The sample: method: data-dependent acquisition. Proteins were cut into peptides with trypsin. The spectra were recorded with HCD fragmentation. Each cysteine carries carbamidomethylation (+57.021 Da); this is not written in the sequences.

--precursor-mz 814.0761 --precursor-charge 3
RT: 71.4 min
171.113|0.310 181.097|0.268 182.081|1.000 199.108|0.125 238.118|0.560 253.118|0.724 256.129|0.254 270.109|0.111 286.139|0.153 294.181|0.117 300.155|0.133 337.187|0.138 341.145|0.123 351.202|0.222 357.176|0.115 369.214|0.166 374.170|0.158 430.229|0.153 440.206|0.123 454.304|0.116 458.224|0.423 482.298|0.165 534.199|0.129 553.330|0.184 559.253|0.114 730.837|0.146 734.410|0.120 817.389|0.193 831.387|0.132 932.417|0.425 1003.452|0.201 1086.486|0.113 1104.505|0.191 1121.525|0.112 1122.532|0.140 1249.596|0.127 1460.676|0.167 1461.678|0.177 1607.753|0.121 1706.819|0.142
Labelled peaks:
171.113,b2
181.097,int. TP-H2O
182.081,y1
199.108,int. TP
238.118,int. GTP-H2O
253.118,y2
256.129,int. GTP
286.139,int. K(+42.01)D
300.155,b3
357.176,b4
369.214,int. GPTL
374.170,int. PFE
430.229,a5
458.224,b5
534.199,int. PFEC
559.253,int. CLK(+42.01)D
730.837,b13++
734.410,y7
817.389,int. PFECLK(+42.01)
831.387,b8
1086.486,b10-H2O
1104.505,b10
1460.676,b13
1461.678,b13 iso1
1607.753,b14
1706.819,b15
Hits:
  AVEGTPFECLK(+42.01)DAFVGPTLIAY 99%
PTMs: acetylation on K11 | Theoretical neutral mass: 2439.2032 Da | Neutral mass: 2439.206 Da | Termini: one end was not made by the enzyme